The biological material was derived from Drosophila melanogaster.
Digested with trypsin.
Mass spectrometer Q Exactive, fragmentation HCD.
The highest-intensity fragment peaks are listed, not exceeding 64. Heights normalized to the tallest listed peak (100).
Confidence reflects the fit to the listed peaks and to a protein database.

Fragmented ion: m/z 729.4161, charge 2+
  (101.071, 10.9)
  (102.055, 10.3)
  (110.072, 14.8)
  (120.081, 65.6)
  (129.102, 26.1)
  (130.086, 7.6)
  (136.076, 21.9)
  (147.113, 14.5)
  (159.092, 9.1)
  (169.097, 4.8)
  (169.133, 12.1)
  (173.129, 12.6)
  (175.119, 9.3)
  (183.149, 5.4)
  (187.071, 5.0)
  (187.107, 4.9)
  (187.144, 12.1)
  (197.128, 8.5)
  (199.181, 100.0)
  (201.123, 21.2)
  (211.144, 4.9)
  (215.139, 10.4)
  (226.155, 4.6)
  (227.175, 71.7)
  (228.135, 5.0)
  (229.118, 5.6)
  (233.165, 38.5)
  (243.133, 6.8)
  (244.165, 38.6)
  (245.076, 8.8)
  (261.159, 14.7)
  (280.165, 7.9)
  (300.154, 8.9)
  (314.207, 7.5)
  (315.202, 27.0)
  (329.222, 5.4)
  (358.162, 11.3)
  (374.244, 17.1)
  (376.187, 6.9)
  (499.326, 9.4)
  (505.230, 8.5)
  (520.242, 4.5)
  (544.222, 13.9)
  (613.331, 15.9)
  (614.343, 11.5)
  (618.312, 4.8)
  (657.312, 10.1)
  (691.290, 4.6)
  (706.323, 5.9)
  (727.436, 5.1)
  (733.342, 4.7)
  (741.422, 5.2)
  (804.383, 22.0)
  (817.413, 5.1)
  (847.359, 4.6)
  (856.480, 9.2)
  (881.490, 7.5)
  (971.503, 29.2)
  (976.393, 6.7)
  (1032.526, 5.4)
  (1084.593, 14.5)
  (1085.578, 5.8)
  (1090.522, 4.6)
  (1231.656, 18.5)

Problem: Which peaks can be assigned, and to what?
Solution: 147.113 (y1), 244.165 (y2), 315.202 (y3), 499.326 (y5), 727.436 (y7), 856.480 (y8), 971.503 (y9), 1084.593 (y10), 1231.656 (y11), 227.175 (b2), 374.244 (b3), 129.102 (y1-H2O), 130.086 (y1-NH3), 226.155 (y2-H2O), 199.181 (a2), 169.097 (internal-AP), 187.071 (internal-DA), 201.123 (internal-ID-CO), 215.139 (internal-EI-CO), 229.118 (internal-ID), 233.165 (internal-IF-CO), 243.133 (internal-EI), 245.076 (internal-DE), 261.159 (internal-IF), 300.154 (internal-IDA), 358.162 (internal-IDE), 376.187 (internal-FID), 505.230 (internal-FIDE), 102.055 (immonium E), 120.081 (immonium F)

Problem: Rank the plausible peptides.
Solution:
#1 IIFIDEIDAIAPK: near certain

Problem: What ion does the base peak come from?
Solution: m/z 199.181 is labelled a2, which refers to the first 2 residues (II), charge 1+, minus CO.

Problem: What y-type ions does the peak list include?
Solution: y1, y2, y3, y5, y7, y8, y9, y10 and y11.

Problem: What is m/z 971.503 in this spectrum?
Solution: For m/z 971.503, the assignment is y9: the last 9 residues (DEIDAIAPK), charge 1+.

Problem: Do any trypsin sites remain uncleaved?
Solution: No missed cleavages.